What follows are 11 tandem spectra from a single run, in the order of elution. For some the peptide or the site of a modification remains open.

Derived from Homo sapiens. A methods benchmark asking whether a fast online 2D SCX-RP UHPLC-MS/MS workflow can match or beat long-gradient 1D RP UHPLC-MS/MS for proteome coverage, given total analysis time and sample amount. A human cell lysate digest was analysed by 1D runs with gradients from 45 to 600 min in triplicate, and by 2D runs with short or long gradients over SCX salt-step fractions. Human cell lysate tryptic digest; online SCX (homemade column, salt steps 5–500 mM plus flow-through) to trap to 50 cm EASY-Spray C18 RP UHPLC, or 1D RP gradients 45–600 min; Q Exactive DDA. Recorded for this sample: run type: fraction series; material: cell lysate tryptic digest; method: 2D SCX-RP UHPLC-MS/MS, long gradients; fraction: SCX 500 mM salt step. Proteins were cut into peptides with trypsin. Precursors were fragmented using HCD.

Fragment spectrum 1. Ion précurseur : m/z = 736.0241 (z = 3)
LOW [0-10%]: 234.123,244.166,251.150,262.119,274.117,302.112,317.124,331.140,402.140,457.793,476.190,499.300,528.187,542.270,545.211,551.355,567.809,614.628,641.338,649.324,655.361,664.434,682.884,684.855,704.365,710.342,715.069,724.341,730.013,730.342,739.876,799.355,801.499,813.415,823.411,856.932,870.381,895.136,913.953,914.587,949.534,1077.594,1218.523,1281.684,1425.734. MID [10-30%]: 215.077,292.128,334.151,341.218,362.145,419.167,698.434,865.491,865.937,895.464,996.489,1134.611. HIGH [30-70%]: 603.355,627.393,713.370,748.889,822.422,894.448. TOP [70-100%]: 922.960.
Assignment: (+43.01)-GNFGGSFAGSFGGAGGHAPGVARK
Conf.: almost certain
Formula: C96H140N32O29
Theoretical neutral mass: 2205.0464 Da
Protein: Heterogeneous nuclear ribonucleoprotein M (HNRNPM, P52272)
Peaks accounted for: 627.393 is y6, 698.434 is y7, 949.534 is y10, 1077.594 is y12, 1134.611 is y13, 567.809 is y13 2+, 1281.684 is y14, 641.338 is y14 2+, 684.855 is y15 2+, 1425.734 is y16, 713.370 is y16 2+, 748.889 is y17 2+, 822.422 is y18 2+, 865.937 is y19 2+, 894.448 is y20 2+, 922.960 is y21 2+, 996.489 is y22 2+, 215.077 is b2, 362.145 is b3, 419.167 is b4, 476.190 is b5, 704.365 is y16-H2O 2+, 739.876 is y17-H2O 2+, 813.415 is y18-H2O 2+, 856.932 is y19-H2O 2+, 913.953 is y21-H2O 2+, 402.140 is b4-NH3, 545.211 is b6-H2O, 334.151 is a3, 730.013 is prec-H2O 3+, 730.342 is prec-NH3 3+, 234.123 is int. NF-CO, 262.119 is int. NF, 274.117 is int. GSF-H2O, 292.128 is int. GSF

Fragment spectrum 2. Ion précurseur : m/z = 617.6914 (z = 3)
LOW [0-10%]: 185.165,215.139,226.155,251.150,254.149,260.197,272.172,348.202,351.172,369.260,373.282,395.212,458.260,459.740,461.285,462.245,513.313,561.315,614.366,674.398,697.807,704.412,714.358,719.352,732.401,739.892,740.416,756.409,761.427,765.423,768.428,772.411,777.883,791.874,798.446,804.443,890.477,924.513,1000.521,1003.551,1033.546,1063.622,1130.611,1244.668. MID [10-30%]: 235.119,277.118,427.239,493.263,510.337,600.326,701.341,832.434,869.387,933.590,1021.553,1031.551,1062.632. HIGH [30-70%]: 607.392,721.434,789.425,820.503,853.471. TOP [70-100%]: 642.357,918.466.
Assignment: RVLSGEFQ(+0.98)IVNPHLLK
Conf.: almost certain
Formula: C85H139N23O23
Theoretical neutral mass: 1850.0414 Da
Protein: Ribonucleoside-diphosphate reductase large subunit (RRM1, P23921)
Peaks accounted for: 260.197 is y2, 373.282 is y3, 510.337 is y4, 607.392 is y5, 721.434 is y6, 820.503 is y7, 933.590 is y8, 1062.632 is y9, 798.446 is y14 2+, 369.260 is b3, 513.313 is b5, 642.357 is b6, 789.425 is b7, 395.212 is b7 2+, 918.466 is b8, 459.740 is b8 2+, 1031.551 is b9, 1130.611 is b10, 1244.668 is b11, 739.892 is b13 2+, 704.412 is y6-NH3, 761.427 is a7, 890.477 is a8, 1003.551 is a9, 235.119 is int. PH, 251.150 is int. HL, 277.118 is int. EF, 348.202 is int. PHL, 461.285 is int. PHLL, 462.245 is int. NPHL

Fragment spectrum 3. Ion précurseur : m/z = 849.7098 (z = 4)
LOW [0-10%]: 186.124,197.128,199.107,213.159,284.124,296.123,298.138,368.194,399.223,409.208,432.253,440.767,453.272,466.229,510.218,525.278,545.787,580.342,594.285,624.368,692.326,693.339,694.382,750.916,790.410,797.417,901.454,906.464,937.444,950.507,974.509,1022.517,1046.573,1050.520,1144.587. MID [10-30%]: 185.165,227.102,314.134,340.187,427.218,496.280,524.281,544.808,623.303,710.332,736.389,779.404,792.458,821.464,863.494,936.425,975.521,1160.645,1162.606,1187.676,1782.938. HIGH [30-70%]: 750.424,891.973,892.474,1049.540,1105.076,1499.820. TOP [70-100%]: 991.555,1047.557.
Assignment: VLGKPEPAAQPVPESLPGEPEILPQ(+0.98)APANAHLK
Conf.: almost certain
Formula: C154H247N39O47
Theoretical neutral mass: 3394.8137 Da
Protein: Protein AATF (AATF, Q9NY61)
Peaks accounted for: 750.424 is y7, 821.464 is y8, 950.507 is y9, 1047.557 is y10, 524.281 is y10 2+, 1160.645 is y11, 1499.820 is y14, 1782.938 is y17, 891.973 is y17 2+, 1105.076 is y21 2+, 892.474 is y26 3+, 213.159 is b2, 624.368 is b6, 792.458 is b8, 863.494 is b9, 432.253 is b9 2+, 991.555 is b10, 496.280 is b10 2+, 544.808 is b11 2+, 1187.676 is b12, 185.165 is a2, 186.124 is int. GK, 197.128 is int. PV, 199.107 is int. PE-CO, 227.102 is int. PE, 284.124 is int. PGE, 296.123 is int. PES-H2O, 298.138 is int. EPA, 314.134 is int. PES, 340.187 is int. PEI, 368.194 is int. PAAQ, 427.218 is int. PESL, 453.272 is int. PEIL, 466.229 is int. PEPAA, 510.218 is int. PGEPE, 594.285 is int. PEPAAQ, 623.303 is int. PGEPEI

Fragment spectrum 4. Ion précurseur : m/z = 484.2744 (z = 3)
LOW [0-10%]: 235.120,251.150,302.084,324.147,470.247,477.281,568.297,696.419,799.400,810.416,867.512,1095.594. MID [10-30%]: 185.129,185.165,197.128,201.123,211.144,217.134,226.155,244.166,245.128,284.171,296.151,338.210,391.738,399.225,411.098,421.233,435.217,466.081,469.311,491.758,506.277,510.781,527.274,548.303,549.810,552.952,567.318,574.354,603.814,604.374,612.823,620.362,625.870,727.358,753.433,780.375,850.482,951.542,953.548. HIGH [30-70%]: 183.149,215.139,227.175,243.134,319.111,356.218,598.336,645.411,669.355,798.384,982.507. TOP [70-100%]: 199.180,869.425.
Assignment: ILQ(+0.98)LLAETFHHK
Conf.: almost certain
Formula: C68H107N17O18
Theoretical neutral mass: 1449.7980 Da
Protein: tRNA (34-2'-O)-methyltransferase regulator WDR6 (WDR6, Q9NNW5)
Peaks accounted for: 284.171 is y2, 421.233 is y3, 568.297 is y4, 669.355 is y5, 798.384 is y6, 869.425 is y7, 435.217 is y7 2+, 982.507 is y8, 491.758 is y8 2+, 1095.594 is y9, 548.303 is y9 2+, 612.823 is y10 2+, 227.175 is b2, 356.218 is b3, 780.375 is y6-H2O, 603.814 is y10-H2O 2+, 338.210 is b3-H2O, 199.180 is a2, 185.129 is int. LA, 215.139 is int. LQ(+0.98)-CO, 243.134 is int. LQ(+0.98)

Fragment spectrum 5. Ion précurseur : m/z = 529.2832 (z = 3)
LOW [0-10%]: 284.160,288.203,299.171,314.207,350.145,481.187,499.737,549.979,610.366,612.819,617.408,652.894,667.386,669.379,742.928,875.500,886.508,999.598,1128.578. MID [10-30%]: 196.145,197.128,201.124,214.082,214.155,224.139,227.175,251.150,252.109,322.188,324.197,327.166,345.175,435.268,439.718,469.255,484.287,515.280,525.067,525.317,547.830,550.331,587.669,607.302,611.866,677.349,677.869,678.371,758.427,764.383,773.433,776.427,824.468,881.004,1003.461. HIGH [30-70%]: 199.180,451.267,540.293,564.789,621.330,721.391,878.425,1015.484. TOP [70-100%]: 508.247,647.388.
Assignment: (+43.01)-TSLLLHNSHAFFR
Conf.: almost certain
Formula: C72H108N22O19
Theoretical neutral mass: 1584.8161 Da
Protein: Fanconi anemia group D2 protein (FANCD2, Q9BXW9)
Peaks accounted for: 322.188 is y2, 469.255 is y3, 540.293 is y4, 677.349 is y5, 764.383 is y6, 878.425 is y7, 439.718 is y7 2+, 1015.484 is y8, 508.247 is y8 2+, 1128.578 is y9, 564.789 is y9 2+, 621.330 is y10 2+, 677.869 is y11 2+, 721.391 is y12 2+, 345.175 is b3, 499.737 is y8-NH3 2+, 612.819 is y10-NH3 2+, 214.082 is b2-H2O, 327.166 is b3-H2O, 199.180 is int. LL-CO, 201.124 is int. SL, 227.175 is int. LL, 251.150 is int. LH, 252.109 is int. HN, 314.207 is int. SLL, 678.371 is y11 2+ 13C

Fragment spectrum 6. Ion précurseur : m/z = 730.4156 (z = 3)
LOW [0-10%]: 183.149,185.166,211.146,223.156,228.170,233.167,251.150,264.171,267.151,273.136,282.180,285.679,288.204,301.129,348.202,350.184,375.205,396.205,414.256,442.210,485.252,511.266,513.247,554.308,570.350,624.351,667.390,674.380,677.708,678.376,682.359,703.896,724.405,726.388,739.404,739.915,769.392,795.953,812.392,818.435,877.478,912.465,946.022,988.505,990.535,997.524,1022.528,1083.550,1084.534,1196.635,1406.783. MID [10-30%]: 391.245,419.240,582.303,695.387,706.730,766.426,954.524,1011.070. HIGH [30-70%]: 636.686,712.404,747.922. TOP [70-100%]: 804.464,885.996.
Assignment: APLHYLAPLLSNLSQ(+0.98)RPAAR
Conf.: highly likely
Formula: C99H161N29O27
Theoretical neutral mass: 2188.2117 Da
Protein: Protein HGH1 homolog (HGH1, Q9BTY7)
Peaks accounted for: 570.350 is y5, 285.679 is y5 2+, 712.404 is y13 2+, 747.922 is y14 2+, 804.464 is y15 2+, 885.996 is y16 2+, 954.524 is y17 2+, 636.686 is y17 3+, 1011.070 is y18 2+, 674.380 is y18 3+, 706.730 is y19 3+, 282.180 is b3, 419.240 is b4, 582.303 is b5, 695.387 is b6, 766.426 is b7, 682.359 is y6-NH3, 769.392 is y7-NH3, 1083.550 is y10-NH3, 1196.635 is y11-NH3, 1406.783 is y13-NH3, 703.896 is y13-NH3 2+, 739.404 is y14-NH3 2+, 795.953 is y15-NH3 2+, 877.478 is y16-NH3 2+, 264.171 is b3-H2O, 391.245 is a4, 554.308 is a5, 667.390 is a6, 724.405 is prec-H2O 3+, 183.149 is int. PL-CO, 211.146 is int. PL, 223.156 is int. LH-CO, 251.150 is int. LH, 273.136 is int. HY-CO, 301.129 is int. HY, 348.202 is int. PLH, 485.252 is int. HYLA, 511.266 is int. PLHY, 624.351 is int. PLHYL

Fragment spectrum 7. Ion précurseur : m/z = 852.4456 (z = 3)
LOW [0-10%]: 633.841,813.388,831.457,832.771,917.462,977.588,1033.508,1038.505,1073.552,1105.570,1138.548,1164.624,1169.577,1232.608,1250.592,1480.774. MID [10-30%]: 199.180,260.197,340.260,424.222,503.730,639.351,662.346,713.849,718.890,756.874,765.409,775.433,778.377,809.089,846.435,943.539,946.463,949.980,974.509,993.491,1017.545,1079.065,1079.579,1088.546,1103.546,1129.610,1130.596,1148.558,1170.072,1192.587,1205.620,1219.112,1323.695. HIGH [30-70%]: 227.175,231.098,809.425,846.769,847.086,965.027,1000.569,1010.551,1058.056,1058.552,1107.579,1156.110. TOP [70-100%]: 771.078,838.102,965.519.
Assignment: (+43.01)-SNPGHYLGHLIGHEGPGSLLSELK
Conf.: almost certain
Formula: C113H175N33O35
Theoretical neutral mass: 2554.2928 Da
Protein: Insulin-degrading enzyme (IDE, P14735)
Peaks accounted for: 260.197 is y2, 943.539 is y9, 1000.569 is y10, 1129.610 is y11, 633.841 is y12 2+, 1323.695 is y13, 662.346 is y13 2+, 718.890 is y14 2+, 775.433 is y15 2+, 1010.551 is y19 2+, 1079.065 is y20 2+, 1107.579 is y21 2+, 1156.110 is y22 2+, 771.078 is y22 3+, 809.089 is y23 3+, 503.730 is b9 2+, 1232.608 is b11, 713.849 is b13 2+, 778.377 is b14 2+, 1148.558 is b22 2+, 846.435 is prec-H2O 3+, 846.769 is prec-NH3 3+, 809.425 is y23 3+ 13C

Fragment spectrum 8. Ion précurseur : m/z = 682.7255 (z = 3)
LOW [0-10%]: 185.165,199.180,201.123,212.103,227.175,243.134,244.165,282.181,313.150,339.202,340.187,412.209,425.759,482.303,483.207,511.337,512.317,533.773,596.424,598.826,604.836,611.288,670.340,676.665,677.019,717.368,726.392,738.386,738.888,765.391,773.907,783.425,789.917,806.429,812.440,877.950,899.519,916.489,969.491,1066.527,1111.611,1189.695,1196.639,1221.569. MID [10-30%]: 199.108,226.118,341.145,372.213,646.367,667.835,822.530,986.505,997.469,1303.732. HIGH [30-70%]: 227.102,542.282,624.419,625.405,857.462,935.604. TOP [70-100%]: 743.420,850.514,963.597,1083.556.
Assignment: RLIQIPQ(+0.98)LPENPPNFLR
Conf.: about even
Not ruled out: RLIQ(+0.98)IPQLPENPPNFLR (about even)
Positional isomers that this scan does not fully resolve.
Protein: Huntingtin-interacting protein 1 (HIP1, O00291)
Peaks accounted for, taking the likeliest candidate: 646.367 is y5, 743.420 is y6, 372.213 is y6 2+, 857.462 is y7, 986.505 is y8, 1083.556 is y9, 542.282 is y9 2+, 1196.639 is y10, 598.826 is y10 2+, 511.337 is b4, 624.419 is b5, 850.514 is b7, 425.759 is b7 2+, 963.597 is b8, 482.303 is b8 2+, 1189.695 is b10, 1303.732 is b11, 726.392 is y6-NH3, 1066.527 is y9-NH3, 533.773 is y9-NH3 2+, 596.424 is a5, 935.604 is a8, 199.108 is int. PQ(+0.98)-CO, 199.180 is int. LI-CO, 212.103 is int. NP, 227.102 is int. PQ(+0.98), 227.175 is int. LI, 243.134 is int. Q(+0.98)L, 339.202 is int. QIP, 340.187 is int. IPQ(+0.98), 341.145 is int. PEN

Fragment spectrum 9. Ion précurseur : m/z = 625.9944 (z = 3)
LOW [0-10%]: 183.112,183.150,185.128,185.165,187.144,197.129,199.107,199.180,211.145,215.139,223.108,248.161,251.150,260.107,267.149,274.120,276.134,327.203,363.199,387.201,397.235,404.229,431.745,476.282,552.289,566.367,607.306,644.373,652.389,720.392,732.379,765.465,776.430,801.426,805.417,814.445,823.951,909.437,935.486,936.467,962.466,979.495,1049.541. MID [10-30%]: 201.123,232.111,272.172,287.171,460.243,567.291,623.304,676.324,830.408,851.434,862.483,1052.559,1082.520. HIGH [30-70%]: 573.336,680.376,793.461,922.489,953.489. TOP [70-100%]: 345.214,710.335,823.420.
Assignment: KFQYLLC(+57.02)VLSYDPTK with an M+1 precursor
Conf.: highly likely
Formula: C88H135N19O24S
Theoretical neutral mass: 1873.9648 Da
Protein: Thiopurine S-methyltransferase (TPMT, P51580)
Peaks accounted for: 248.161 is y2, 345.214 is y3, 460.243 is y4, 623.304 is y5, 710.335 is y6, 823.420 is y7, 922.489 is y8, 1082.520 is y9, 404.229 is b3, 567.291 is b4, 680.376 is b5, 793.461 is b6, 397.235 is b6 2+, 953.489 is b7, 1052.559 is b8, 327.203 is y3-H2O, 805.417 is y7-H2O, 387.201 is b3-NH3, 776.430 is b6-NH3, 935.486 is b7-H2O, 936.467 is b7-NH3, 765.465 is a6, 183.112 is int. LS-H2O, 199.107 is int. PT, 201.123 is int. LS, 232.111 is int. C(+57.02)V-CO, 260.107 is int. C(+57.02)V, 274.120 is int. LC(+57.02), 276.134 is int. FQ

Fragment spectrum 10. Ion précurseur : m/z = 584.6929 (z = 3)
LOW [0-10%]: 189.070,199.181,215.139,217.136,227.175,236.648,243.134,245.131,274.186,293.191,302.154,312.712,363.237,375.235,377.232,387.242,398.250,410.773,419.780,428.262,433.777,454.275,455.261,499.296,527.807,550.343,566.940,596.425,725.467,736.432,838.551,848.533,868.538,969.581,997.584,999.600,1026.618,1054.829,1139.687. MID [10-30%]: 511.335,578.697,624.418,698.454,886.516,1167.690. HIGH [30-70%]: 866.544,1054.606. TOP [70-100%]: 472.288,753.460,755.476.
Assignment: RQLLLELMGILPTVR
Conf.: almost certain
Formula: C79H142N22O20S
Theoretical neutral mass: 1751.0491 Da
Protein: Integrator complex subunit 2 (INTS2, Q9H0H0)
Peaks accounted for: 274.186 is y2, 375.235 is y3, 472.288 is y4, 236.648 is y4 2+, 293.191 is y5 2+, 698.454 is y6, 755.476 is y7, 886.516 is y8, 999.600 is y9, 398.250 is b3, 511.335 is b4, 624.418 is b5, 312.712 is b5 2+, 753.460 is b6, 377.232 is b6 2+, 866.544 is b7, 433.777 is b7 2+, 997.584 is b8, 499.296 is b8 2+, 1054.606 is b9, 527.807 is b9 2+, 1167.690 is b10, 454.275 is y4-H2O, 455.261 is y4-NH3, 736.432 is b6-NH3, 848.533 is b7-H2O, 596.425 is a5, 725.467 is a6, 838.551 is a7, 1026.618 is a9, 1139.687 is a10, 189.070 is int. MG, 199.181 is int. LL-CO, 215.139 is int. LE-CO, 217.136 is int. LM-CO, 227.175 is int. LL, 243.134 is int. LE, 245.131 is int. LM, 302.154 is int. LMG

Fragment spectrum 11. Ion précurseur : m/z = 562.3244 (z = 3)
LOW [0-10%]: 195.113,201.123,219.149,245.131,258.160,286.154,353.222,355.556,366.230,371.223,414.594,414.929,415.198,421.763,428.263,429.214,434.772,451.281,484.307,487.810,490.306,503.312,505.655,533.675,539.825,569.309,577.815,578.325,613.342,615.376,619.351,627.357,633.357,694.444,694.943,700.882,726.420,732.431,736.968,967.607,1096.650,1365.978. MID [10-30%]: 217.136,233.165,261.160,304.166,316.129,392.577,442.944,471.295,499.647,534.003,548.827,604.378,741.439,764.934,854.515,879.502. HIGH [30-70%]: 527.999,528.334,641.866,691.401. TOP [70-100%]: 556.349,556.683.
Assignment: (+43.01)-LFVWEILHSTIRK
Conf.: almost certain
Formula: C80H125N21O19
Theoretical neutral mass: 1683.9461 Da
Protein: Nuclear cap-binding protein subunit 1 (NCBP1, Q09161)
Peaks accounted for: 604.378 is y5, 741.439 is y6, 371.223 is y6 2+, 854.515 is y7, 967.607 is y8, 484.307 is y8 2+, 1096.650 is y9, 548.827 is y9 2+, 641.866 is y10 2+, 691.401 is y11 2+, 764.934 is y12 2+, 304.166 is b2, 539.825 is y9-H2O 2+, 633.357 is y10-NH3 2+, 286.154 is b2-H2O, 415.198 is int. VWE, 429.214 is int. WEI